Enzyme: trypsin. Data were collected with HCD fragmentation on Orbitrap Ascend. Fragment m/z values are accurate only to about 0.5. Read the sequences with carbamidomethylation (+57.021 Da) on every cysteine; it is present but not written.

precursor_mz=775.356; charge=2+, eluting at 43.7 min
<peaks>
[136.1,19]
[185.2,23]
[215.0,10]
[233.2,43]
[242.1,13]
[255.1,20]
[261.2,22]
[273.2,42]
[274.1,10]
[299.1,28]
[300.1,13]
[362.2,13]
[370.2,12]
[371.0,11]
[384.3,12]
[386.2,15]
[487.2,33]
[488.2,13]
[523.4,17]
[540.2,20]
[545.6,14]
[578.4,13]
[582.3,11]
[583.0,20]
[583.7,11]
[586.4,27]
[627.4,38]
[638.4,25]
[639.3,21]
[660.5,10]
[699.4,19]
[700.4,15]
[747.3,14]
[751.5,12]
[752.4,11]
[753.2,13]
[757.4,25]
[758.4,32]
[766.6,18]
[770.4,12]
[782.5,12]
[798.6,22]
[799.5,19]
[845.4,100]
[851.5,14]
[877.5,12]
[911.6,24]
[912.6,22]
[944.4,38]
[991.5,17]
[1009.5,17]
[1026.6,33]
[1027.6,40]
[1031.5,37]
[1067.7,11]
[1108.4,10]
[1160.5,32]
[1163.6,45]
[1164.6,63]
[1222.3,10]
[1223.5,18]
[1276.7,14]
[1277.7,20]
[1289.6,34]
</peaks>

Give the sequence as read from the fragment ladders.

Precursor: m/z 775.356; charge: 2+; neutral mass: 1548.697 Da.

Series: y; read from: C-terminus; start: water plus a proton (19.018):
y? 185.2: +166.2 = residues not identified by this step
y? 540.2: +355.0 = residues not identified by this step
y? 627.4: +87.2 = S
y? 758.4: +131.0 = M
y? 845.4: +87.0 = S
y? 944.4: +99.0 = V
y? 1031.5: +87.1 = S
y? 1160.5: +129.0 = E
y? 1289.6: +129.1 = E
The gap from the last y ion to the whole peptide (MH+) is 260.1, which corresponds to maybe E + M, or F + L/I, or L/I + M(+15.99), or P + Y; order not shown

Combined: [gap 260.1]EESVSMS[gap 355.0][gap 166.2]. These steps give only the mass of each gap.

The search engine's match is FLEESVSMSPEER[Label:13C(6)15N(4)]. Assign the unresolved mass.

Gap 260.1 -> FL (260.152)
Gap 355.0 -> PEE (355.138)
Gap 166.2 -> R[Label:13C(6)15N(4)] (166.109)
Total: 1548.701 Da calculated, 1548.697 Da from the precursor.

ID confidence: 99%
Annotation: y1 185.2, y4 540.2, y5 627.4, y6 758.4, y7 845.4, y8 944.4, y9 1031.5, y10 1160.5, y11 1289.6, b2 261.2, a2 233.2, a3 362.2, a5 578.4, precursor-H2O++ 766.6